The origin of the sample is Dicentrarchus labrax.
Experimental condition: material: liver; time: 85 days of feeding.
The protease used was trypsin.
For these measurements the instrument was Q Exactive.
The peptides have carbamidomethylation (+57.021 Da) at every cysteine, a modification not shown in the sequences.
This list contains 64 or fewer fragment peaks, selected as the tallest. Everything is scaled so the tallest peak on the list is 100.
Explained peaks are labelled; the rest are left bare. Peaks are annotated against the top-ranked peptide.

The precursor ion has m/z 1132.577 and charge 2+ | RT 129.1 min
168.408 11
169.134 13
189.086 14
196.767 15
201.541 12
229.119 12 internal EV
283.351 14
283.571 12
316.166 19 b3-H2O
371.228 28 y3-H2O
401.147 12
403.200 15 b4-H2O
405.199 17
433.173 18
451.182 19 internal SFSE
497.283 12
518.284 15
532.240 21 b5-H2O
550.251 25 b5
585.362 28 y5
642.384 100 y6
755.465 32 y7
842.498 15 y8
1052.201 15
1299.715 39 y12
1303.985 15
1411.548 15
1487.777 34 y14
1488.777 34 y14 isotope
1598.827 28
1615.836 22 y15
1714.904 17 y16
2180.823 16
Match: VSFSEVQGMTELNSIGPVEIK (confidence 90%)
Elemental formula: C99H162N24O34S
Calculated monoisotopic mass: 2263.1406 Da
Neutral mass: 2263.139 Da